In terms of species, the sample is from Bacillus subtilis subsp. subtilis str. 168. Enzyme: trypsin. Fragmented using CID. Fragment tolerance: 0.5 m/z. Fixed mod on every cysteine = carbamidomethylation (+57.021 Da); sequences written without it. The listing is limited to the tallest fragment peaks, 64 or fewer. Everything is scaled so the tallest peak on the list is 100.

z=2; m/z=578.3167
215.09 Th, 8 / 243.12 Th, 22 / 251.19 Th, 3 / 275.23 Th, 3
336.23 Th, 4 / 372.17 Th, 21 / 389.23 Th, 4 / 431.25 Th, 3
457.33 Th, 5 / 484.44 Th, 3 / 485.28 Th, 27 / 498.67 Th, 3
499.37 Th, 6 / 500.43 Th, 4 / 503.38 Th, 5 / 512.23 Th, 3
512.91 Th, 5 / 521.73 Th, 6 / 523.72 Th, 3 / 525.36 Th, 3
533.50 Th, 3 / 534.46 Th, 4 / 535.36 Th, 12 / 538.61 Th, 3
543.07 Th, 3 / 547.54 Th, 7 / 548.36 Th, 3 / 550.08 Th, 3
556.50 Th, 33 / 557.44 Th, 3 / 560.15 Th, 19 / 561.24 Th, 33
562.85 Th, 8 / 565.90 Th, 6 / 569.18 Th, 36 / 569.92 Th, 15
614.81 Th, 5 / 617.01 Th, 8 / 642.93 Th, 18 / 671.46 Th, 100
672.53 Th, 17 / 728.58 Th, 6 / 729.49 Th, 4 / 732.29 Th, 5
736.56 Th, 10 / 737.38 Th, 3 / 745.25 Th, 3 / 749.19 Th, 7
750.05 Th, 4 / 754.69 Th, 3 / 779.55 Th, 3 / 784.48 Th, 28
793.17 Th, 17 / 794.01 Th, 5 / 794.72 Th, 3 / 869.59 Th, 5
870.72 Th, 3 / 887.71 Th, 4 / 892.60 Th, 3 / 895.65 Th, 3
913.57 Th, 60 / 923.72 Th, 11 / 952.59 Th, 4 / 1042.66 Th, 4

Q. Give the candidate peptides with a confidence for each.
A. IEELPEQLGK
Probability: 99%
Not ruled out: none close

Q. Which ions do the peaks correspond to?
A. 671.46 is y6, 336.23 is y6^2, 784.48 is y7, 913.57 is y8, 1042.66 is y9, 243.12 is b2, 372.17 is b3, 485.28 is b4, 952.59 is b8, 215.09 is a2, 569.18 is precursor-H2O^2, 672.53 is y6 isotope

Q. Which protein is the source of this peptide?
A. Assimilatory nitrite reductase [NAD(P)H] small subunit (nasE, P42436), residues 14 to 23.

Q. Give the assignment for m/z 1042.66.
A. Peak at m/z 1042.66, assigned y9: the last 9 residues (EELPEQLGK), charge 1+.

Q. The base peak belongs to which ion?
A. The annotation at m/z 671.46 is y6, which stands for the last 6 residues (PEQLGK), charge 1+.